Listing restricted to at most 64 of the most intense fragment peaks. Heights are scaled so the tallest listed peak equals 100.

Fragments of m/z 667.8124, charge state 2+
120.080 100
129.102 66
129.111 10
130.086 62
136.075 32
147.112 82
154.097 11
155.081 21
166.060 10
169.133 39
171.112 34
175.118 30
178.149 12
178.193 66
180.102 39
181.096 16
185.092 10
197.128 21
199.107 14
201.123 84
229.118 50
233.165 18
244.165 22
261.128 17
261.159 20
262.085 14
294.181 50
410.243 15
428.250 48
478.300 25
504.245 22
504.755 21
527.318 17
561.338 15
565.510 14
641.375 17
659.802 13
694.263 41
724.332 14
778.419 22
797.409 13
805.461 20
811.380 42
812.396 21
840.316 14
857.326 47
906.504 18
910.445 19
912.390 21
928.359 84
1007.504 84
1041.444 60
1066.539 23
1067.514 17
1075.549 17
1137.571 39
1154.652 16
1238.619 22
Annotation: 120.080 is Imm-F | 129.102 is y1-H2O | 130.086 is y1-NH3 | 136.075 is Imm-Y | 147.112 is y1 | 155.081 is a2 | 294.181 is y2 | 478.300 is y4 | 641.375 is y5 | 694.263 is b6 | 778.419 is y6 | 857.326 is b7 | 928.359 is b8 | 1041.444 is b9
Shortlist:
* (-17.03)-QAEMNHYALFK: 99%
Formula: C61H87N15O17S; Calculated monoisotopic mass: 1333.6125 Da; Error: -1.7 ppm; Species: Homo sapiens; Residues whose order the peaks leave open: Q1-N5

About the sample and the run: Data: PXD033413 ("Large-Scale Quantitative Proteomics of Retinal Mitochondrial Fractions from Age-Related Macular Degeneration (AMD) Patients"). The sample was obtained from Homo sapiens. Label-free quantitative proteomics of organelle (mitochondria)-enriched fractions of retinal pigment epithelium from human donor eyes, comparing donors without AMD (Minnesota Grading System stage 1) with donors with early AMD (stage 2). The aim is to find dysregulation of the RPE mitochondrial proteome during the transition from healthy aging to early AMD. Experimental condition: material: retinal pigment epithelium, organelle-enriched fraction; clinical group: early AMD (Minnesota Grading System stage 2). Enzyme: trypsin. Data were collected on Orbitrap Fusion Lumos.